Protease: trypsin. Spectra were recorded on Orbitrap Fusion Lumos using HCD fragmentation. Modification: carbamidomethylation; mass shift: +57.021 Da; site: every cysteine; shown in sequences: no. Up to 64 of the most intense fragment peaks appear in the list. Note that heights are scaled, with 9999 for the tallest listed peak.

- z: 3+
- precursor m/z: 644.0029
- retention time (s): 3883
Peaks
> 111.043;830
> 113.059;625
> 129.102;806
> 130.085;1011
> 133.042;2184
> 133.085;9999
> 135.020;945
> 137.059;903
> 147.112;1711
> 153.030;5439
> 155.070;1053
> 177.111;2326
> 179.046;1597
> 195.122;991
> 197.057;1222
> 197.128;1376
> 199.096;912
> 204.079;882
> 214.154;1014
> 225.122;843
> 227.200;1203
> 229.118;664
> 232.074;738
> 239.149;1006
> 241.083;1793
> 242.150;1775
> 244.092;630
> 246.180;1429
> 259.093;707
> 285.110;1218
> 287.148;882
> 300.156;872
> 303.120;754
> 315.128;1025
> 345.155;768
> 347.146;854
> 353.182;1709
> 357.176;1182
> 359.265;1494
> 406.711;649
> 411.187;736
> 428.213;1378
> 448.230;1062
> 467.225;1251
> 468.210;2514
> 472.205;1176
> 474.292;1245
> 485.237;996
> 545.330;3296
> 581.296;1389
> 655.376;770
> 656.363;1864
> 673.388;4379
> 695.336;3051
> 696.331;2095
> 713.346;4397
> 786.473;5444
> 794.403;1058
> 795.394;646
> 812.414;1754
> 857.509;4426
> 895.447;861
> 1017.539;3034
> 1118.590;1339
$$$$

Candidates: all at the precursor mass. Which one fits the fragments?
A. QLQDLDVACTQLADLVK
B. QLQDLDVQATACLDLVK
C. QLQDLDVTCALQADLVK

C fits best. The b and y ion matches total 11 for A, 9 for B and 14 for C.

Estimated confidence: high
Annotated peaks: 129.102: y1-H2O | 130.085: y1-NH3 | 133.042: C(cam) immonium | 147.112: y1 | 204.079: int CA-CO | 214.154: a2 | 225.122: b2-NH3 | 229.118: int DL | 232.074: int CA | 242.150: b2 | 244.092: int QD | 246.180: y2 | 300.156: int ADL | 315.128: int QAD | 353.182: b3-NH3 | 357.176: int LQD | 359.265: y3 | 428.213: int LQAD | 467.225: b4-H2O | 468.210: b4-NH3 | 472.205: int QDLD | 474.292: y4 | 485.237: b4 | 545.330: y5 | 581.296: b5-NH3 | 655.376: y6-H2O | 656.363: y6-NH3 | 673.388: y6 | 695.336: b6-H2O | 713.346: b6 | 786.473: y7 | 794.403: b7-H2O | 795.394: b7-NH3 | 812.414: b7 | 857.509: y8 | 895.447: b8-H2O | 1017.539: y9 | 1118.590: y10